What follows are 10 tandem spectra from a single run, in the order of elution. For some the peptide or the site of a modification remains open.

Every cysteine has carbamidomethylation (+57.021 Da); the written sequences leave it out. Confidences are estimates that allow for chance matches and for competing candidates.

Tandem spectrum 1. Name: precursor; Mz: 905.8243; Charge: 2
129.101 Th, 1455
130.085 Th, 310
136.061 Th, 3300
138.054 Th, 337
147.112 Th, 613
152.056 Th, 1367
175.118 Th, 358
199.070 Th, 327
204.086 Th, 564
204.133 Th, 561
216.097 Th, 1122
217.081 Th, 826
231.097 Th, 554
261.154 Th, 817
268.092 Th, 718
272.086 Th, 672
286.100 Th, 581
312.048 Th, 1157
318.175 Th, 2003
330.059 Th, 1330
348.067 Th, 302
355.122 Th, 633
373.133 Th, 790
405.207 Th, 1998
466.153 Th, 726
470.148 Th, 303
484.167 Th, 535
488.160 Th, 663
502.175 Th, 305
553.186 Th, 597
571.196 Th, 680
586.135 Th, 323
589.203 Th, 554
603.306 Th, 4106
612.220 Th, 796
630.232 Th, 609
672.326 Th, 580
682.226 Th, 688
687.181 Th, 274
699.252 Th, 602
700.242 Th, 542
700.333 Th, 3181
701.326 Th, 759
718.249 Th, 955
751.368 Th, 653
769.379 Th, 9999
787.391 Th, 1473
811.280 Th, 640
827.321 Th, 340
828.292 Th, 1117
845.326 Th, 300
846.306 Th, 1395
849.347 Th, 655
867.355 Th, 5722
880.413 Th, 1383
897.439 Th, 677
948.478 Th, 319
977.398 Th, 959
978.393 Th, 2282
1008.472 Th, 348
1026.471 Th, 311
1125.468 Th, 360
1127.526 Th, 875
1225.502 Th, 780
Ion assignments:
- 147.11: y(1)
- 204.13: y(2)
- 261.15: y(3)
- 318.18: y(4)
- 405.21: y(5)
- 603.31: y(7)
- 867.36: y(9)
- 1225.50: y(12)
- 216.10: b(2)
- 129.10: y(1)-H2O
- 130.09: y(1)-NH3
- 672.33: y(8)-H3PO4
- 769.38: y(9)-H3PO4
- 849.35: y(9)-H2O
- 897.44: y(10)-H3PO4
- 977.40: y(10)-H2O
- 978.39: y(10)-NH3
- 1026.47: y(11)-H3PO4
- 1127.53: y(12)-H3PO4
- 199.07: b(2)-NH3
- 845.33: b(8)-H3PO4
- 217.08: DT internal
- 231.10: TE internal
Proposed peptide: SQS[Phospho]SDTEQPS[Phospho]PTSGGGK at M+1
Posterior probability: 65%
Other possibilities: SQSS[Phospho]DTEQPS[Phospho]PTSGGGK at M+1 30%
Positional isomers that this scan does not fully resolve.
Species: Rattus norvegicus

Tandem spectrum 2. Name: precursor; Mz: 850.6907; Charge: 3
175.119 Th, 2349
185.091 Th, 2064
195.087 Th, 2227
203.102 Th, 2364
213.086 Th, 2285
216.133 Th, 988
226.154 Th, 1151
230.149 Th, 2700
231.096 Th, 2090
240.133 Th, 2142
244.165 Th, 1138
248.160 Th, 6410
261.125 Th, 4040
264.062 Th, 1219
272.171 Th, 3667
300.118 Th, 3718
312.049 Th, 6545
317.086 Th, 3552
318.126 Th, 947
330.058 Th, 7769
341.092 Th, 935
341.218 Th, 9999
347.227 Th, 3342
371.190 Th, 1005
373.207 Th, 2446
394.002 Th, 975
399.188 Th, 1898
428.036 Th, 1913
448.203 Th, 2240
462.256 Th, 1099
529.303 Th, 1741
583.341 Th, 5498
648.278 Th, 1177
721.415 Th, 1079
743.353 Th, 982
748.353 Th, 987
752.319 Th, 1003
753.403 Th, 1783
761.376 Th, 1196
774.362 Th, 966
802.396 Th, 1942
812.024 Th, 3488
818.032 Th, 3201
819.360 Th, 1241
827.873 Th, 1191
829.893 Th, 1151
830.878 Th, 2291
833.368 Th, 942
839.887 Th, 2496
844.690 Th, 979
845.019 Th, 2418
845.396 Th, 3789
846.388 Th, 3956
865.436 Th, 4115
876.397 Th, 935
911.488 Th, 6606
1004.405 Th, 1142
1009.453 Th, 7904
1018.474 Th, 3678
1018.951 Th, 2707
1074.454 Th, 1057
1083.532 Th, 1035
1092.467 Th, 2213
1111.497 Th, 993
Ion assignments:
- 248.16: y(2)
- 347.23: y(3)
- 462.26: y(4)
- 231.10: b(2)
- 318.13: b(3)
- 761.38: b(7)
- 876.40: b(8)
- 1092.47: b(10)
- 230.15: y(2)-H2O
- 774.36: y(7)-H3PO4
- 845.40: y(8)-H3PO4
- 213.09: b(2)-H2O
- 300.12: b(3)-H2O
- 399.19: b(4)-H2O
- 743.35: b(7)-H2O
- 1074.45: b(10)-H2O
- 830.88: b(15)-NH3(2+)
- 203.10: a(2)
- 844.69: p-NH3(3+)
- 845.02: p-NH3(3+) isotope
Proposed peptide: ETSVSKEDTDQEEKAS[Phospho]NEDVTK at M+1
Posterior probability: 50%
Other possibilities: ETSVSKEDTDQ[Deamidated]EEKAS[Phospho]NEDVTK 25%; ETSVSKEDTDQEEKAS[Phospho]N[Deamidated]EDVTK 15%
Deamidation and a 13C precursor both add about 1 Da.
Species: Rattus norvegicus

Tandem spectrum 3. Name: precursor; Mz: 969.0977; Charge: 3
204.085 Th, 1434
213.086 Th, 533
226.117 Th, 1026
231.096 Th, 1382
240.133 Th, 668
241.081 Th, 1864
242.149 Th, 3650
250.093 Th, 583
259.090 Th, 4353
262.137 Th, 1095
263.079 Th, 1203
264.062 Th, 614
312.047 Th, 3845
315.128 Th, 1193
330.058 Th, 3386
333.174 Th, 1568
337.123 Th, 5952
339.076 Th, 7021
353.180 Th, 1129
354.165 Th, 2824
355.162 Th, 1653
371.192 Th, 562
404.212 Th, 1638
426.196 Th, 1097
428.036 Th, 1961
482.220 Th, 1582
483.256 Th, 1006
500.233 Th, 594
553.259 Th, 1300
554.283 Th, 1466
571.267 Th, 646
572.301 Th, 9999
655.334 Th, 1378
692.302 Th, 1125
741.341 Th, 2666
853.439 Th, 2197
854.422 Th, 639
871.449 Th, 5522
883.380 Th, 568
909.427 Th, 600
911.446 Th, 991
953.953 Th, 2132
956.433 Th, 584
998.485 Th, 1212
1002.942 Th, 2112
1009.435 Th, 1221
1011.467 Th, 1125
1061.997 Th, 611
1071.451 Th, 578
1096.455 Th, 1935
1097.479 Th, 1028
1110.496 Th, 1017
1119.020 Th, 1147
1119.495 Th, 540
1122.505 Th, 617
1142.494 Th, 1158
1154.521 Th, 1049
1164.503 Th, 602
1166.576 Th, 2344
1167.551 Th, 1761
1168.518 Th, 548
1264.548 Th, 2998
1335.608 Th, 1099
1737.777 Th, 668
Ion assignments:
- 262.14: y(2)
- 333.17: y(3)
- 404.21: y(4)
- 572.30: y(6)
- 1009.44: y(11)
- 1096.46: y(12)
- 1264.55: y(14)
- 883.38: y(18)(2+)
- 1002.94: y(21)(2+)
- 1110.50: y(24)(2+)
- 259.09: b(2)
- 500.23: b(4)
- 571.27: b(5)
- 554.28: y(6)-H2O
- 655.33: y(7)-H3PO4
- 854.42: y(10)-H3PO4
- 911.45: y(11)-H3PO4
- 998.49: y(12)-H3PO4
- 1166.58: y(14)-H3PO4
- 953.95: y(21)-H3PO4(2+)
- 1119.02: y(25)-H3PO4(2+)
- 1154.52: y(26)-H3PO4(2+)
- 241.08: b(2)-H2O
- 354.17: b(3)-H2O
- 482.22: b(4)-H2O
- 553.26: b(5)-H2O
- 1122.51: b(12)-H2O
- 231.10: a(2)
- 240.13: APA internal
- 242.15: LQ internal
- 315.13: QAN[Deamidated] internal
- 353.18: ELQ-H2O internal
- 355.16: PAAD internal
- 371.19: ELQ internal
- 426.20: PAAAD internal
- 483.26: PAADK internal
Proposed peptide: EELQAN[Deamidated]GSAPAADKEEPASGGAAT[Phospho]PAAADK
Posterior probability: 85%
Calculated mass: 2904.2662 Da
Species: Rattus norvegicus
Residues whose order the peaks leave open: L3-Q4, G7-A9, P10-A12, D13-E16, P17-A18, G20-T24, P25-A26, D29-K30

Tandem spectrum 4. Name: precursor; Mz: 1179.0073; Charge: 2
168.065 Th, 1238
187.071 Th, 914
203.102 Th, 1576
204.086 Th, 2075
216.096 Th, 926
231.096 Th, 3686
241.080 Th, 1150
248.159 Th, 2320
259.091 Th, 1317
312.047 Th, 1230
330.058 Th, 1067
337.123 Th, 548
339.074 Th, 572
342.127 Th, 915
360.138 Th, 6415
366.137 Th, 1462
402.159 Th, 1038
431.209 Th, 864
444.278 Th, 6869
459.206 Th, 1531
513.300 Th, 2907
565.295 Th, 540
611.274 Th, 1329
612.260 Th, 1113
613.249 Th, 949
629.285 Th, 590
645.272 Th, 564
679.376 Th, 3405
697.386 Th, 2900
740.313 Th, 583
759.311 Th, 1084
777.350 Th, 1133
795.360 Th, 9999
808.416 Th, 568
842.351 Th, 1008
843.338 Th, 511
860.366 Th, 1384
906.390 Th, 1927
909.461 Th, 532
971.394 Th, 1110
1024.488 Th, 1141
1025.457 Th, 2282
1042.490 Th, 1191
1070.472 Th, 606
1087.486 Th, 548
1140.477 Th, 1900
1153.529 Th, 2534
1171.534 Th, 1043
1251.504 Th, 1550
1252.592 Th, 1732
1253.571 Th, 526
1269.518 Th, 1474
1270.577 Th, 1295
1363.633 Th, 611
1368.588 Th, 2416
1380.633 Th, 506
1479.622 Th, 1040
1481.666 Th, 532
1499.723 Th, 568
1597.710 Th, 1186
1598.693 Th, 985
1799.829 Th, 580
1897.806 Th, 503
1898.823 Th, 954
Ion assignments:
- 248.16: y(2)
- 444.28: y(4)
- 611.27: y(5)
- 795.36: y(7)
- 1025.46: y(9)
- 1140.48: y(10)
- 1269.52: y(11)
- 1368.59: y(12)
- 1897.81: y(17)
- 231.10: b(2)
- 360.14: b(3)
- 459.21: b(4)
- 645.27: b(6)
- 759.31: b(7)
- 860.37: b(8)
- 1087.49: b(10)
- 513.30: y(5)-H3PO4
- 697.39: y(7)-H3PO4
- 777.35: y(7)-H2O
- 906.39: y(8)-H2O
- 1171.53: y(11)-H3PO4
- 1251.50: y(11)-H2O
- 1479.62: y(13)-NH3
- 740.31: y(13)-NH3(2+)
- 1499.72: y(14)-H3PO4
- 1799.83: y(17)-H3PO4
- 342.13: b(3)-H2O
- 842.35: b(8)-H2O
- 843.34: b(8)-NH3
- 971.39: b(9)-NH3
- 203.10: a(2)
- 431.21: a(4)
- 187.07: GE internal
- 216.10: NT internal
- 241.08: EE-H2O internal
- 259.09: EE internal
- 402.16: GENT internal
- 1898.82: y(17) isotope
Proposed peptide: TEEVGENTQVEDTEPSS[Phospho]PVTK at M+1
Posterior probability: 99%
Calculated mass: 2355.0003 Da
Species: Rattus norvegicus
Residues whose order the peaks leave open: T1-E2, G5-E6, T13-E14, P15-S16, P18-V19, T20-K21

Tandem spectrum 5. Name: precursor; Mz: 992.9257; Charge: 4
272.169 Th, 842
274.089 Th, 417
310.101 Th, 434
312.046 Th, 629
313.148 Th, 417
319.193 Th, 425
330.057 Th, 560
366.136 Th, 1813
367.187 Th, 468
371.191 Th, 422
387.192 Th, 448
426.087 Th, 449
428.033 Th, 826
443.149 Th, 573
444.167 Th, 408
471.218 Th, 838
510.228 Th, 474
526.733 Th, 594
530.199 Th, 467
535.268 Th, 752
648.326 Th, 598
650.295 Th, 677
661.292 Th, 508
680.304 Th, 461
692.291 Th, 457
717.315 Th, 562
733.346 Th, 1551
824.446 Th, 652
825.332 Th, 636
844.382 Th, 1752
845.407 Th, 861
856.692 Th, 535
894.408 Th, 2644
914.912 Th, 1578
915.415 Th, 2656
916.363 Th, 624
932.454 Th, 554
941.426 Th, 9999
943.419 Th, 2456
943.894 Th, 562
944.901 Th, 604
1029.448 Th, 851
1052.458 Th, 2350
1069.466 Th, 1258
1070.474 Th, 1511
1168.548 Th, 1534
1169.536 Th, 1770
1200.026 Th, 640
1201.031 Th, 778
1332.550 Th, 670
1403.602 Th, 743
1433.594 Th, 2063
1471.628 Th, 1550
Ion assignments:
- 319.19: y(3)
- 535.27: y(5)
- 650.30: y(6)
- 844.38: y(8)
- 941.43: y(9)
- 471.22: y(9)(2+)
- 1069.47: y(10)
- 1168.55: y(11)
- 914.91: y(17)(2+)
- 1200.03: y(23)(2+)
- 916.36: b(9)
- 1029.45: b(10)
- 1052.46: y(10)-NH3
- 526.73: y(10)-NH3(2+)
- 1471.63: b(16)-H3PO4
- 313.15: GASP internal
- 915.42: y(17)(2+) isotope
- 1070.47: y(10) isotope
Proposed peptide: GEKGQN[Deamidated]GEDLS[Phospho]TGGASPSAEGEPM[Oxidation]SESLVQPGHDSEATK at M+1
Posterior probability: 85%
Calculated mass: 3966.6586 Da
Species: Rattus norvegicus
Residues whose order the peaks leave open: G1-D9, S11-S16, P17-E22, P23-L28, G32-H33, S35-E36, A37-K39

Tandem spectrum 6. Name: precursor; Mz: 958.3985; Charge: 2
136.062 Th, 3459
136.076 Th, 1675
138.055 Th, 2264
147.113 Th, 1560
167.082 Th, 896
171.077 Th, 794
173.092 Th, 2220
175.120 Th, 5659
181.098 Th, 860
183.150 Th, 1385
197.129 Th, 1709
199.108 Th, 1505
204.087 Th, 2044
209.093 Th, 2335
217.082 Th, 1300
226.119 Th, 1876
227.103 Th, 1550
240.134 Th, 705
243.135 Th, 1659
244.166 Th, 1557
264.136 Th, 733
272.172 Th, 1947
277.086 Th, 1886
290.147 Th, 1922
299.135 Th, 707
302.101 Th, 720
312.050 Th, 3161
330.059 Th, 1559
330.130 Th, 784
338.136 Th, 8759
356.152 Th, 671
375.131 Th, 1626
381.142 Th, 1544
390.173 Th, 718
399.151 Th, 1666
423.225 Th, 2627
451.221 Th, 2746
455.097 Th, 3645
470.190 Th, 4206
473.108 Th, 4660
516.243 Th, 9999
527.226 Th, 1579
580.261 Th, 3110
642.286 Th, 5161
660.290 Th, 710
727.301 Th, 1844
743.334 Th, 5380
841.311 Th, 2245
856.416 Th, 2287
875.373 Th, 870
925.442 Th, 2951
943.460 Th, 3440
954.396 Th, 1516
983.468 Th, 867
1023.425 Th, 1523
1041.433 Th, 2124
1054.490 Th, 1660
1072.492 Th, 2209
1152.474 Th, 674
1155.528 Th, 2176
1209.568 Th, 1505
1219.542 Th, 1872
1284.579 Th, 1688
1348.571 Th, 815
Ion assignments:
- 175.12: y(1)
- 290.15: y(2)
- 516.24: y(4)
- 841.31: y(7)
- 954.40: y(8)
- 1041.43: y(9)
- 227.10: b(2)
- 642.29: y(6)-H3PO4
- 743.33: y(7)-H3PO4
- 856.42: y(8)-H3PO4
- 943.46: y(9)-H3PO4
- 1023.43: y(9)-H2O
- 1072.49: y(10)-H3PO4
- 1219.54: y(11)-H3PO4
- 1348.57: y(12)-H3PO4
- 209.09: b(2)-H2O
- 338.14: b(3)-H2O
- 451.22: b(4)-H2O
- 580.26: b(5)-H2O
- 727.30: b(6)-H2O
- 199.11: a(2)
- 217.08: ES internal
- 243.14: EL internal
- 277.09: EM[Oxidation] internal
- 390.17: LEM[Oxidation] internal
Proposed peptide: EPELEM[Oxidation]ESLTGS[Phospho]PEDR at M+1
Posterior probability: 98%
Calculated mass: 1913.7602 Da
Residues whose order the peaks leave open: E1-P2, E3-E7, T10-S12, P13-E14

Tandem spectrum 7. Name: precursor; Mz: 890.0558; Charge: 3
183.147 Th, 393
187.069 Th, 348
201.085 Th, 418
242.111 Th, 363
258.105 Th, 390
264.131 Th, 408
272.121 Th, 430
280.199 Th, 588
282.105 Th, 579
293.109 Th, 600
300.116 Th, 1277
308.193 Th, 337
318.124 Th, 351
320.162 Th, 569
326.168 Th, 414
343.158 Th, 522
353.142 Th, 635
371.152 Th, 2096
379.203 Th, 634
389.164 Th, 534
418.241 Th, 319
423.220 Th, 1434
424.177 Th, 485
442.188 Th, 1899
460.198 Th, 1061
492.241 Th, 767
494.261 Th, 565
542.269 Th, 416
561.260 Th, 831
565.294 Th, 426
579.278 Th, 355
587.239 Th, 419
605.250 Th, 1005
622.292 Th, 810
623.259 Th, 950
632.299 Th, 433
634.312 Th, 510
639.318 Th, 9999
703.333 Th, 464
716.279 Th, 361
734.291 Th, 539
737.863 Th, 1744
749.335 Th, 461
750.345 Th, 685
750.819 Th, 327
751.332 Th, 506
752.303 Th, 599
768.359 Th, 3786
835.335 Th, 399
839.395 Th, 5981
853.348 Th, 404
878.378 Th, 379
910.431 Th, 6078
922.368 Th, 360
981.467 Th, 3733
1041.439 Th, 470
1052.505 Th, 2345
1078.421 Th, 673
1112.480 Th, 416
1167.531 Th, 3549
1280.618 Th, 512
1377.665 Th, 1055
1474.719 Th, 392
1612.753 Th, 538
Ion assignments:
- 379.20: y(3)
- 542.27: y(4)
- 639.32: y(5)
- 320.16: y(5)(2+)
- 768.36: y(6)
- 839.40: y(7)
- 910.43: y(8)
- 981.47: y(9)
- 1052.51: y(10)
- 1167.53: y(11)
- 1280.62: y(12)
- 1377.67: y(13)
- 1474.72: y(14)
- 737.86: y(14)(2+)
- 318.12: b(3)
- 389.16: b(4)
- 460.20: b(5)
- 623.26: b(6)
- 752.30: b(7)
- 622.29: y(5)-NH3
- 750.35: y(6)-H2O
- 751.33: y(6)-NH3
- 632.30: y(12)-NH3(2+)
- 300.12: b(3)-H2O
- 371.15: b(4)-H2O
- 442.19: b(5)-H2O
- 605.25: b(6)-H2O
- 734.29: b(7)-H2O
- 835.34: b(8)-H3PO4
- 922.37: b(9)-H3PO4
- 187.07: DA internal
- 201.09: AE internal
- 258.11: DAA internal
- 272.12: SSP internal
- 293.11: YQ[Deamidated] internal
- 308.19: PPI internal
- 326.17: PID internal
- 343.16: AAAE internal
- 423.22: PPID internal
- 565.29: PPIDAA internal
Proposed peptide: ESTAAYQ[Deamidated]T[Phospho]SSSPPIDAAAAEPYGFR
Posterior probability: 60%
Other possibilities: ESTAAYQTSSS[Phospho]PPIDAAAAEPYGFR at M+1 20%; ESTAAYQTSS[Phospho]SPPIDAAAAEPYGFR at M+1 5%
Species: Rattus norvegicus

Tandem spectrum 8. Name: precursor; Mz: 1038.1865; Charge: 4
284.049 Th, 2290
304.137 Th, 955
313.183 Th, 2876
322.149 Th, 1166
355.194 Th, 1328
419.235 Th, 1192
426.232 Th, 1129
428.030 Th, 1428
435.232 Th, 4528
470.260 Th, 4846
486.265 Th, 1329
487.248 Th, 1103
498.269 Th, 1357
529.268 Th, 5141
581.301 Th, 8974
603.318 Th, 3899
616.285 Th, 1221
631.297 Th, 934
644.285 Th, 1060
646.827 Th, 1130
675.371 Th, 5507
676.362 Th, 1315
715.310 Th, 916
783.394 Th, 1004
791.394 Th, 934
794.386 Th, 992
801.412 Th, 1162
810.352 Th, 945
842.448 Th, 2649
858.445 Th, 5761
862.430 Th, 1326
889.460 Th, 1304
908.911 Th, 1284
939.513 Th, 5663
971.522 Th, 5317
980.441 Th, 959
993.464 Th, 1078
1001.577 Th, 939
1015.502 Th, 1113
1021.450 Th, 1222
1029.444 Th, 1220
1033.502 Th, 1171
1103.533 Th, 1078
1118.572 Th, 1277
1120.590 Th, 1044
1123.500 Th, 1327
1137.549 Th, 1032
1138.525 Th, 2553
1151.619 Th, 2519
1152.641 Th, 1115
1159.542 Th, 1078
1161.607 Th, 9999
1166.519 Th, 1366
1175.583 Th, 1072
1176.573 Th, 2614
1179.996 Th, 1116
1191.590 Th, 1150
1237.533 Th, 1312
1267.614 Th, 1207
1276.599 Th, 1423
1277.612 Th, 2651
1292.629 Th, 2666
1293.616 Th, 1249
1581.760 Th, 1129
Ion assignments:
- 675.37: y(6)
- 1161.61: y(11)
- 581.30: y(11)(2+)
- 1292.63: y(12)
- 646.83: y(12)(2+)
- 644.29: y(17)(3+)
- 322.15: b(3)
- 435.23: b(4)
- 603.32: b(6)
- 801.41: b(8)
- 858.45: b(9)
- 971.52: b(10)
- 486.27: b(10)(2+)
- 1118.57: b(11)
- 1021.45: y(18)-H2O(2+)
- 1180.00: y(21)-H3PO4(2+)
- 304.14: b(3)-H2O
- 783.39: b(8)-H2O
- 313.18: SKP internal
- 419.24: HLPA internal
- 487.25: PSSSK internal
Proposed peptide: SPHLPAPTGLFDDDDNDS[Phospho]DEDDNFFMPSSSKPSKTDK at M+1
Posterior probability: 60%
Other possibilities: SPHLPAPTGLFDDDDNDS[Phospho]DEDDN[Deamidated]FFMPSSSKPSKTDK 20%; SPHLPAPTGLFDDDDN[Deamidated]DS[Phospho]DEDDNFFMPSSSKPSKTDK 10%
Deamidation and a 13C precursor both add about 1 Da.
Species: Rattus norvegicus

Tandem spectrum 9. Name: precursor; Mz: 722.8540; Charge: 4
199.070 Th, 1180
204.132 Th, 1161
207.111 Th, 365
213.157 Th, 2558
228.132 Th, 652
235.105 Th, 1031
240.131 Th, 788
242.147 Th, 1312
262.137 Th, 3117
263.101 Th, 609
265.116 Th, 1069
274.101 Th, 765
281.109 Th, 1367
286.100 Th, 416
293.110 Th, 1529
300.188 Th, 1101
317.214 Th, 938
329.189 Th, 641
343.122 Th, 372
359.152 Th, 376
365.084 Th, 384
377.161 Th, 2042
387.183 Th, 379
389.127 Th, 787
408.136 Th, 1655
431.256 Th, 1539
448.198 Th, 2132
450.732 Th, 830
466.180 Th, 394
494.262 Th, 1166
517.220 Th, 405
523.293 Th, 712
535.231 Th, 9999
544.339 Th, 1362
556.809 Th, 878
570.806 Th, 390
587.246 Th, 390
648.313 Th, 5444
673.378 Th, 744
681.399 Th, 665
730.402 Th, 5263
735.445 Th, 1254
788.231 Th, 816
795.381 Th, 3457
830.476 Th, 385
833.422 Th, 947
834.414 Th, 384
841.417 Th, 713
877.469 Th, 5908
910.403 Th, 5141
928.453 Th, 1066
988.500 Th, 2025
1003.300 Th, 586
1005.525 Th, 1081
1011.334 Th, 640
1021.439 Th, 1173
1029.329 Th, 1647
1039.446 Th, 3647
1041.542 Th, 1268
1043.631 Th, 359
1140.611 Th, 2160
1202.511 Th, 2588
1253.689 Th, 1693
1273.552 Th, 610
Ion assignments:
- 262.14: y(2)
- 377.16: y(3)
- 448.20: y(4)
- 535.23: y(5)
- 648.31: y(6)
- 795.38: y(7)
- 910.40: y(8)
- 1039.45: y(9)
- 1202.51: y(10)
- 1273.55: y(11)
- 213.16: b(2)
- 300.19: b(3)
- 833.42: b(7)
- 1140.61: b(10)
- 570.81: b(10)(2+)
- 1253.69: b(11)
- 359.15: y(3)-H2O
- 517.22: y(5)-H2O
- 1021.44: y(9)-H2O
- 735.45: b(7)-H3PO4
- 834.41: b(16)-NH3(2+)
- 207.11: AY-CO internal
- 235.11: AY internal
- 263.10: DF internal
- 265.12: YE-CO internal
- 274.10: GSE internal
- 293.11: YE internal
- 387.18: IGSE internal
- 389.13: SADD internal
- 408.14: YED internal
Proposed peptide: VLSPLRS[Phospho]PPLIGSESAYEDFLSADDK at M+2
Posterior probability: 90%
Other possibilities: VLS[Phospho]PLRSPPLIGSESAYEDFLSADDK at M+2 5%
Positional isomers that this scan does not fully resolve.
Calculated mass: 2885.3736 Da
Species: Rattus norvegicus
Residues whose order the peaks leave open: V1-L2, P4-S7, P8-L10, G12-S15, D25-K26

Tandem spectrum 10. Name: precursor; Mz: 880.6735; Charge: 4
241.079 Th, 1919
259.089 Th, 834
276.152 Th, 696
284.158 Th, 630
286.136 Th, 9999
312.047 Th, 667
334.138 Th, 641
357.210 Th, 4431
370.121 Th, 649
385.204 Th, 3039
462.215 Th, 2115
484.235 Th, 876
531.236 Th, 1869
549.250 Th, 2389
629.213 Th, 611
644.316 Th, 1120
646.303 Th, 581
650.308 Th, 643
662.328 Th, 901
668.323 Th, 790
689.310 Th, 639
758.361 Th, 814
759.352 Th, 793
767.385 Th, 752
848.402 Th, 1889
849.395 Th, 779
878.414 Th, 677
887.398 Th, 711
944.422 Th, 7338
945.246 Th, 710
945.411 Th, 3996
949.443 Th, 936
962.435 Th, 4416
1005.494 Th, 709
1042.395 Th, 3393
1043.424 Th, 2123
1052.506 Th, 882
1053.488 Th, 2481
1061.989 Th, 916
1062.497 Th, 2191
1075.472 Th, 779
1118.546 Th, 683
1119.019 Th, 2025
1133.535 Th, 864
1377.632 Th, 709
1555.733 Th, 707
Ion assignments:
- 276.15: y(2)
- 462.22: y(4)
- 629.21: y(5)
- 1042.40: y(9)
- 286.14: b(3)
- 385.20: b(4)
- 531.24: y(5)-H3PO4
- 644.32: y(6)-H3PO4
- 758.36: y(7)-H3PO4
- 887.40: y(8)-H3PO4
- 944.42: y(9)-H3PO4
- 1052.51: b(11)-H2O
- 357.21: a(4)
- 241.08: EE-H2O internal
- 259.09: EE internal
- 284.16: PVS internal
- 334.14: EGF internal
- 484.24: PVSEA internal
Proposed peptide: VADVPVSEATTVLGDVHSPAVEGFVGENIS[Phospho]GEEK at M+1
Posterior probability: 65%
Other possibilities: VADVPVSEATTVLGDVHS[Phospho]PAVEGFVGENISGEEK at M+1 15%
Positional isomers that this scan does not fully resolve.

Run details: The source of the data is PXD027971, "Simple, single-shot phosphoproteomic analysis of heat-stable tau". Species in the dataset: Macaca mulatta and Rattus norvegicus. Heat-stable (boiled, high salt, beta-mercaptoethanol) brain lysate; DTT or TCEP reduction, iodoacetamide alkylation, trypsin digestion, C18 desalting; total or TiO2-enriched phosphopeptides; nanoAcquity C18 140 min gradient, Q Exactive Plus, top-20 DDA HCD. The digestion used trypsin.